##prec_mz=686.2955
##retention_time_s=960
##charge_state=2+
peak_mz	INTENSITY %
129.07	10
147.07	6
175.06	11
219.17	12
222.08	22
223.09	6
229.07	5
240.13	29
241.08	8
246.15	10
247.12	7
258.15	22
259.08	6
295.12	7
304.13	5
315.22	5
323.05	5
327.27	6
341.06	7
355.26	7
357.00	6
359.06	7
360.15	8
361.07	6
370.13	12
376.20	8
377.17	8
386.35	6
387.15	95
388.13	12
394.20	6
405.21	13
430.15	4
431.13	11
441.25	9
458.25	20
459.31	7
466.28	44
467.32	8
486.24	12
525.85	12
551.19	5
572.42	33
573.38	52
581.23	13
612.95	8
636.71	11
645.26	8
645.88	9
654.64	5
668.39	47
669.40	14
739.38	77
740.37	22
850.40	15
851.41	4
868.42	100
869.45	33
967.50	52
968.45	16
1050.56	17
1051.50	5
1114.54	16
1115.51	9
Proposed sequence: EQM[+15.9949]VEASDGYAR, near certain, 99%
Molecular formula: C55H86N16O23S | Monoisotopic mass: 1370.5772 Da | Precursor error: -0.6 ppm | Share of listed intensity explained: 63% | Backbone bonds with an ion: 9 of 11 | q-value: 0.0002 | Protein match: Large ribosomal subunit protein bL9 (rplI, B8I4B5) | Location: 16-27 | Taxon: Ruminiclostridium cellulolyticum | Precursor neutral mass: 1370.576 Da | Stretches of unproven order: E1-Q2, G9-Y10
Assignments:
| m/z | ion |
|---|---|
| 175.06 | y1 |
| 246.15 | y2 |
| 466.28 | y4 |
| 581.23 | y5 |
| 668.39 | y6 |
| 739.38 | y7 |
| 370.13 | y7++ |
| 868.42 | y8 |
| 967.50 | y9 |
| 1114.54 | y10 |
| 258.15 | b2 |
| 405.21 | b3 |
| 229.07 | y2-NH3 |
| 850.40 | y8-H2O |
| 612.95 | y11-H2O++ |
| 240.13 | b2-H2O |
| 387.15 | b3-H2O |
| 486.24 | b4-H2O |
| 467.32 | y4 M+1 |
| 669.40 | y6 M+1 |
| 740.37 | y7 M+1 |
| 869.45 | y8 M+1 |
| 968.45 | y9 M+1 |
| 1115.51 | y10 M+1 |

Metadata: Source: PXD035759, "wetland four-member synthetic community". The sample: organism: Ruminiclostridium cellulolyticum + Desulfovibrio vulgaris + Methanospirillum hungatei + Methanosaeta concilii; strain: H10 + Hildenborough + JF-1 + GP6; material: cells (quad-culture cell pellet); medium: modified VM medium with 10 g/L cellulose. Proteins were subjected to digestion with trypsin. The spectra come from LTQ Orbitrap Elite, and fragmentation was by HCD. MS2 resolution: low (0.5 m/z tolerance).